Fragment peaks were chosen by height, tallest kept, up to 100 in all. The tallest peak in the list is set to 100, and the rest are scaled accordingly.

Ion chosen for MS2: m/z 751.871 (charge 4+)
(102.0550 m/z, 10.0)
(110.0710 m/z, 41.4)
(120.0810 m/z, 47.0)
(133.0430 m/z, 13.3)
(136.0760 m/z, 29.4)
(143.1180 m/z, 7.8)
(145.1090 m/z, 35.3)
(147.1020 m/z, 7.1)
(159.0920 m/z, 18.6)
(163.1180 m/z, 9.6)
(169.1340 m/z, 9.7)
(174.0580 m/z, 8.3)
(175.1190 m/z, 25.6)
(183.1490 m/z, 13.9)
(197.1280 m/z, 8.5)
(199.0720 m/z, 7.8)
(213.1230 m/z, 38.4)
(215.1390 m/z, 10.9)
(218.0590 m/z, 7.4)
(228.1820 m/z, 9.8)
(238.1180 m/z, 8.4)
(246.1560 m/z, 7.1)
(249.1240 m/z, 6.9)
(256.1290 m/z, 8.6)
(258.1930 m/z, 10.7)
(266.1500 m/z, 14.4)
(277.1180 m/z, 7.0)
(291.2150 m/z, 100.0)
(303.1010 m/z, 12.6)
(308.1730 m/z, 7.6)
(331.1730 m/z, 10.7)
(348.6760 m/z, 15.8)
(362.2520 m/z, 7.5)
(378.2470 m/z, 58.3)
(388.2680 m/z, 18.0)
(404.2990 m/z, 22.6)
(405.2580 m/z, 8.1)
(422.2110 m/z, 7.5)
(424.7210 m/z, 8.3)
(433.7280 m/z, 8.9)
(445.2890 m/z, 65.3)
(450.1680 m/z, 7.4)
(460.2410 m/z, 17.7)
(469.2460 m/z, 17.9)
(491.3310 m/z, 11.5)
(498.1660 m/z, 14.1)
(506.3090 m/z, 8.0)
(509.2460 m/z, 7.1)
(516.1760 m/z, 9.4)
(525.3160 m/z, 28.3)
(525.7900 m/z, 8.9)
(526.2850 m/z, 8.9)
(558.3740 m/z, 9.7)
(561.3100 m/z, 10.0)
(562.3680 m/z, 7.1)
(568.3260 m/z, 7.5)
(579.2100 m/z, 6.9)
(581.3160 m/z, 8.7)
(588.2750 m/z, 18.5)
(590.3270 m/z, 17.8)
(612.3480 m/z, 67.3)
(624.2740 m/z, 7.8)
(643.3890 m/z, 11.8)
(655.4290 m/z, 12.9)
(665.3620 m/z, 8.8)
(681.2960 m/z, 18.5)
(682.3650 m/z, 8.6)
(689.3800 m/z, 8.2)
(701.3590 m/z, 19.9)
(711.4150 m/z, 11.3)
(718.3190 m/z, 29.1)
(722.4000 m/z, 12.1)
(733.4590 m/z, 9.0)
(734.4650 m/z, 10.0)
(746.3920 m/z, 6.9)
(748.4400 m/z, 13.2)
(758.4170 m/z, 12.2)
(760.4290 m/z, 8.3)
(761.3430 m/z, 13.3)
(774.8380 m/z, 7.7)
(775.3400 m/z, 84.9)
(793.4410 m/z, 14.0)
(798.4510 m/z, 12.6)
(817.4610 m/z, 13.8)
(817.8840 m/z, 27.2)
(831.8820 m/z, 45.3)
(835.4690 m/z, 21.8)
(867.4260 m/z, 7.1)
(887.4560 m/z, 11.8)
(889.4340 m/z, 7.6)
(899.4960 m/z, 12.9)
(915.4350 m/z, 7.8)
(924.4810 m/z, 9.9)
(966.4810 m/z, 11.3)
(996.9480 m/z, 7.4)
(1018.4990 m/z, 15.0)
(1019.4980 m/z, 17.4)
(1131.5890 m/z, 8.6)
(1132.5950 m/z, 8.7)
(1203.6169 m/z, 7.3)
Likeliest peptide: (itraq4)-ADQELMTYSHDNIIC(cam)GITSVSFSK(itraq4)
Confidence: 99%
Modified residues: an iTRAQ 4-plex tag on the N-terminus, carbamidomethylation on C15 and an iTRAQ 4-plex tag on K24; Calculated mass: 3003.4561 Da; Explained intensity: 42%; Cleavages seen: 14 of 23; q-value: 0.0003; Source protein: Guanine nucleotide-binding protein G(I)/G(S)/G(T) subunit beta-1 (Gnb1, P62874); Position in protein: 257-280; Protein's organism: Mus musculus; Measured neutral mass: 3003.455 Da; Order not shown by the fragments: A1-D2, Q3-E4, M6-D11, I14-G16
Labelled peaks: y1 at 291.2150 | y2 at 378.2470 | y3 at 525.3160 | y4 at 612.3480 | y5 at 711.4150 | y6 at 798.4510 | y7 at 899.4960 | b2 at 331.1730 | b4 at 588.2750 | b5 at 701.3590 | b11^2 at 718.3190 | b12^2 at 775.3400 | b13^2 at 831.8820 | b16^2 at 996.9480 | b7-H2O at 915.4350 | int LMTY at 509.2460 | E immonium at 102.0550 | H immonium at 110.0710 | F immonium at 120.0810 | C(cam) immonium at 133.0430 | Y immonium at 136.0760 | intact tag at 145.1090

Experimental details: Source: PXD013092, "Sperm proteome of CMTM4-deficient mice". The specimen is from Mus musculus. Recorded for this sample: material: sperm; itraq mix: Cmtm4 knockout and wild type. The proteins had been digested by trypsin. The experiment used Q Exactive as its mass spectrometer.